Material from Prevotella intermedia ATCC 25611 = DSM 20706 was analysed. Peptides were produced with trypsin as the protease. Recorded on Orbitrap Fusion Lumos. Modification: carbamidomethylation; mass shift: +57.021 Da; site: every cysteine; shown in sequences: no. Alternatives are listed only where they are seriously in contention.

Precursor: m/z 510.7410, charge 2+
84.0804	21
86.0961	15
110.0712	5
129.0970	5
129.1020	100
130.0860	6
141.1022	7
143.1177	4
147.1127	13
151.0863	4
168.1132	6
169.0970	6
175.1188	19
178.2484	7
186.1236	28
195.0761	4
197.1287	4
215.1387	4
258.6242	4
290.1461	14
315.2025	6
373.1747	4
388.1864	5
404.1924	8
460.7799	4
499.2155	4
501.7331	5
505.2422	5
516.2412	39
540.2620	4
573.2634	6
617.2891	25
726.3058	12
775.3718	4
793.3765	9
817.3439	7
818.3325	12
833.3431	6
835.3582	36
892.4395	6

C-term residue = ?
Arginine (R).

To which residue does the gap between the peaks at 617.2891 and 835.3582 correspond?
Gap of 218.0691 observed, consistent with residue mass 218.0691 for tryptophan (W) with dioxidation.

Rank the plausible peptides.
{"GKW[Dioxidation]TPEDR": 0.90}

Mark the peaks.
516.2412 y4, 835.3582 y6, 186.1236 b2, 617.2891 y5, 84.0804 K-NH3 immonium, 175.1188 y1, 290.1461 y2, 818.3325 y6-NH3, 404.1924 b3, 817.3439 y6-H2O, 169.0970 b2-NH3, 168.1132 b2-H2O, 501.7331 precursor-H2O^2, 505.2422 b4, 499.2155 y4-NH3, 258.6242 y4^2

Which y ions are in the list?
y1, y2, y4, y5 and y6.

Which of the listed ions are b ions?
b2, b3 and b4.

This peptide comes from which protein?
DUF4230 domain-containing protein (PIOMA14_I_0683, A0A0S3UIF8), residues 151 to 158 (other genes whose proteins hold it: 12).

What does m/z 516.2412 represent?
For m/z 516.2412, the assignment is y4: the last 4 residues (PEDR), charge 1+.